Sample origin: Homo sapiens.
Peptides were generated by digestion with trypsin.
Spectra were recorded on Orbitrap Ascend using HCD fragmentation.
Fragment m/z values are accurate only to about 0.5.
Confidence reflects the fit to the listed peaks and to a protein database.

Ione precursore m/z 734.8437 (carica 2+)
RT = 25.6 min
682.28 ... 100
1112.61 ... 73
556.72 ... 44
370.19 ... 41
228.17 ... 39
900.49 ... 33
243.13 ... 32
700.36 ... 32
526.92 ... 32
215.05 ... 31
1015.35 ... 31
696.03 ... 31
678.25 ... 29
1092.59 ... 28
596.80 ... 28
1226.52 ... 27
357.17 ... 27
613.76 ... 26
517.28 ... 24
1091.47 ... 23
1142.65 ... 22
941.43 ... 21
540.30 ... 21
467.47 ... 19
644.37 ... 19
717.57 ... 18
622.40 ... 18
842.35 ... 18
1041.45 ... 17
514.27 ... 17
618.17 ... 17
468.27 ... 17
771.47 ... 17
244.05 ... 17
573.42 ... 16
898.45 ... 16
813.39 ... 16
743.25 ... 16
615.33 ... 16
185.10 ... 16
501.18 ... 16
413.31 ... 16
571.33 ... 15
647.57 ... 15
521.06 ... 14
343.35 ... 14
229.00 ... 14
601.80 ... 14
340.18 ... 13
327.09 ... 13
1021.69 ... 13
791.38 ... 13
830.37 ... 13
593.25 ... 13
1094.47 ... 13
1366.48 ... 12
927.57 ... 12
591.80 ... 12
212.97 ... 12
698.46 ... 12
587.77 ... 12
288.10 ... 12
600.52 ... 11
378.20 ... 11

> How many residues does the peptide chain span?
13 residues long.

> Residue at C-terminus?
Lysine, K.

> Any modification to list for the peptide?
Yes. What should be reported: carbamidomethylation on C8 and a heavy SILAC label on K13.

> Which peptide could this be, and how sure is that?
LENPDEAC[+57.0215]AVSQK[+8.0142] (0.99)

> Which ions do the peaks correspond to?
215.05 → a2
243.13 → b2
340.18 → b3-NH3
357.17 → b3
370.19 → y3
540.30 → y5
556.72 → y10++
613.76 → y11++
678.25 → y12++
700.36 → y6
771.47 → y7
900.49 → y8
1015.35 → y9
1094.47 → y10-H2O
1112.61 → y10
1226.52 → y11